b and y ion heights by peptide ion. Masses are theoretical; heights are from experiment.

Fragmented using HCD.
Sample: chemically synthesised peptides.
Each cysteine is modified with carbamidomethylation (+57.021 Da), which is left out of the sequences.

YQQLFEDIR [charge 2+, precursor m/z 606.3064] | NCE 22
175.1190:6 (y1)
288.2030:36 (y2)
292.1292:100 (b2)
403.2299:8 (y3)
420.1878:32 (b3)
460.7455:8 (y7^2+)
524.7747:12 (y8^2+)
532.2725:17 (y4)
533.2719:20 (b4)
679.3409:40 (y5)
680.3402:14 (b5)
792.4250:31 (y6)
809.3828:2 (b6)
920.4836:77 (y7)
924.4098:6 (b7)
1037.4939:1 (b8)

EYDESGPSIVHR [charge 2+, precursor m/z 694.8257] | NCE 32
175.1190:38 (y1)
293.1132:12 (b2)
312.1779:46 (y2)
354.7112:15 (y6^2+)
383.2219:12 (y7^2+)
408.1401:15 (b3)
411.2463:50 (y3)
426.7379:12 (y8^2+)
491.2592:8 (y9^2+)
524.3303:12 (y4)
537.1827:4 (b4)
548.7727:12 (y10^2+)
611.3624:12 (y5)
630.3044:12 (y11^2+)
708.4152:81 (y6)
765.4366:100 (y7)
852.4686:100 (y8)
981.5112:35 (y9)
1096.5382:58 (y10)

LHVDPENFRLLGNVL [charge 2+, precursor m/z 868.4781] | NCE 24
231.1703:2 (y2)
251.1503:100 (b2)
350.2187:57 (b3)
402.2347:2 (y4)
465.2456:87 (b4)
515.3188:2 (y5)
611.3224:3 (b10^2+)
628.4028:1 (y6)
636.3589:2 (y11^2+)
667.8644:14 (b11^2+)
691.3409:4 (b6)
696.3751:3 (b12^2+)
743.4066:1 (y13^2+)
753.3966:26 (b13^2+)
784.5040:4 (y7)
802.9308:75 (b14^2+)
805.3839:3 (b7)
811.9361:43 (y14^2+)
931.5724:4 (y8)
952.4523:3 (b8)
1045.6152:5 (y9)
1108.5535:2 (b9)
1174.6578:2 (y10)
1221.6375:3 (b10)
1271.7107:86 (y11)
1334.7216:4 (b11)
1386.7375:45 (y12)
1391.7430:2 (b12)
1485.8060:51 (y13)

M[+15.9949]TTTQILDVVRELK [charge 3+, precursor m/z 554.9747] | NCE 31
147.1128:26 (y1)
249.0903:39 (b2)
260.1969:29 (y2)
350.1380:4 (b3)
372.2423:27 (y6^2+)
389.2395:3 (y3)
429.7558:14 (y7^2+)
451.1857:3 (b4)
486.2979:34 (y8^2+)
542.8398:37 (y9^2+)
545.3406:11 (y4)
579.2443:4 (b5)
606.8691:35 (y10^2+)
644.4090:15 (y5)
657.3930:71 (y11^2+)
692.3284:8 (b6)
707.9169:100 (y12^2+)
743.4774:16 (y6)
758.4407:51 (y13^2+)
858.5043:48 (y7)
971.5884:43 (y8)
1084.6725:15 (y9)

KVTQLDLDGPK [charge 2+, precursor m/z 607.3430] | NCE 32
147.1128:3 (y1)
228.1707:17 (b2)
244.1656:12 (y2)
301.1870:83 (y3)
329.2183:5 (b3)
343.1976:3 (b6^2+)
416.2140:12 (y4)
493.7613:2 (y9^2+)
529.2980:19 (y5)
534.2902:1 (b10^2+)
570.3610:2 (b5)
644.3250:20 (y6)
685.3879:6 (b6)
757.4091:26 (y7)
798.4720:1 (b7)
885.4677:15 (y8)
913.4989:13 (b8)
970.5204:3 (b9)
986.5153:100 (y9)
1067.5731:2 (b10)
1085.5837:29 (y10)

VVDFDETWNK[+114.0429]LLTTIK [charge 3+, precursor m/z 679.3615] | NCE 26
147.1128:3 (y1)
199.1441:26 (b2)
260.1969:1 (y2)
314.1711:6 (b3)
361.2445:4 (y3)
462.2922:7 (y4)
522.8242:2 (y8^2+)
575.3763:6 (y5)
615.8639:2 (y9^2+)
666.3877:3 (y10^2+)
688.4603:5 (y6)
730.9090:3 (y11^2+)
788.4225:7 (y12^2+)
861.9567:13 (y13^2+)
919.4702:100 (y14^2+)
930.5983:2 (y7)
969.0044:18 (y15^2+)
1044.6411:4 (y8)
1230.7205:3 (y9)
1331.7682:2 (y10)

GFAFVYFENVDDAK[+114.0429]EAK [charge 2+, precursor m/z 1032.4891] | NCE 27
205.0972:12 (b2)
218.1499:6 (y2)
276.1343:53 (b3)
347.1925:10 (y3)
423.2027:43 (b4)
522.2711:31 (b5)
589.3304:15 (y4)
660.3675:14 (y5)
685.3344:20 (b6)
775.3945:18 (y6)
821.3914:10 (y13^2+)
832.4028:12 (b7)
890.4214:43 (y7)
894.9256:7 (y14^2+)
930.4442:7 (y15^2+)
989.4898:26 (y8)
1103.5327:44 (y9)
1232.5753:53 (y10)
1379.6438:82 (y11)
1542.7070:100 (y12)
1641.7755:22 (y13)

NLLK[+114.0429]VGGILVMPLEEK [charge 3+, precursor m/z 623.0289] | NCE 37
147.1128:8 (y1)
228.1343:21 (b2)
276.1554:8 (y2)
308.1711:9 (y5^2+)
341.2183:12 (b3)
373.6913:2 (y6^2+)
405.1980:13 (y3)
518.2820:9 (y4)
583.3562:4 (b4)
615.3348:100 (y5)
682.4246:16 (b5)
739.4461:2 (b6)
746.3753:41 (y6)
796.4676:4 (b7)
845.4437:25 (y7)
909.5516:9 (b8)
958.5278:11 (y8)
1022.6357:4 (b9)
1185.6548:6 (y11)
1284.7231:3 (y12)

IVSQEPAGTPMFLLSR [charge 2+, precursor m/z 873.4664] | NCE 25
175.1190:1 (y1)
213.1598:8 (b2)
262.1510:3 (y2)
300.1918:2 (b3)
375.2350:3 (y3)
428.2504:4 (b4)
488.3191:2 (y4)
557.2930:24 (b5)
595.3235:16 (y11^2+)
635.3875:2 (y5)
659.8448:3 (y12^2+)
725.3828:2 (b7)
767.3901:6 (y14^2+)
863.4808:21 (y7)
883.4520:3 (b9)
964.5284:4 (y8)
1021.5499:9 (y9)
1092.5870:4 (y10)
1189.6398:100 (y11)
1318.6824:13 (y12)
1533.7729:6 (y14)

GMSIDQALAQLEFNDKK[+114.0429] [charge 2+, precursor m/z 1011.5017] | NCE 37
189.0692:34 (b2)
261.1557:62 (y1)
276.1013:58 (b3)
389.2507:100 (y2)
504.2776:56 (y3)
618.3206:55 (y4)
765.3890:75 (y5)
894.4316:63 (y6)
1007.5156:58 (y7)
1135.5742:12 (y8)
1206.6113:46 (y9)
1319.6954:26 (y10)
1390.7325:13 (y11)

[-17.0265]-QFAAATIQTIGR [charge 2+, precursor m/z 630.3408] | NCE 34
175.1190:11 (y1)
232.1404:31 (y2)
259.1077:6 (b2)
330.1448:100 (b3)
344.2110:1 (y6^2+)
345.2245:14 (y3)
401.1819:62 (b4)
446.2722:34 (y4)
472.2191:12 (b5)
573.2667:10 (b6)
574.3307:62 (y5)
687.4148:50 (y6)
788.4625:96 (y7)
859.4996:61 (y8)
930.5367:12 (y9)
1001.5738:2 (y10)

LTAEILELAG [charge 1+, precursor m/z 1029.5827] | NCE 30
215.1390:13 (b2)
260.1605:4 (y3)
286.1761:9 (b3)
415.2187:100 (b4)
528.3028:76 (b5)
641.3868:24 (b6)
770.4294:34 (b7)
883.5135:7 (b8)

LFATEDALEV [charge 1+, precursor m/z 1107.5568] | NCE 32
261.1598:100 (b2)
332.1969:58 (b3)
433.2445:36 (b4)
677.3141:57 (b6)
748.3512:98 (b7)
861.4352:26 (b8)

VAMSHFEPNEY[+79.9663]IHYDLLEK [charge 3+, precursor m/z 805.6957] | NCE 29
147.1128:60 (y1)
171.1128:17 (b2)
276.1554:43 (y2)
459.2400:40 (y7^2+)
502.3235:59 (y4)
526.2442:26 (b5)
617.3505:15 (y5)
673.3126:20 (b6)
780.4138:45 (y6)
802.3552:72 (b7)
807.3660:100 (y12^2+)
917.4727:98 (y7)
957.3818:55 (b15^2+)
1013.9239:86 (b16^2+)
1030.5568:25 (y8)
1057.4669:41 (y16^2+)
1070.4659:46 (b17^2+)
1134.9872:21 (b18^2+)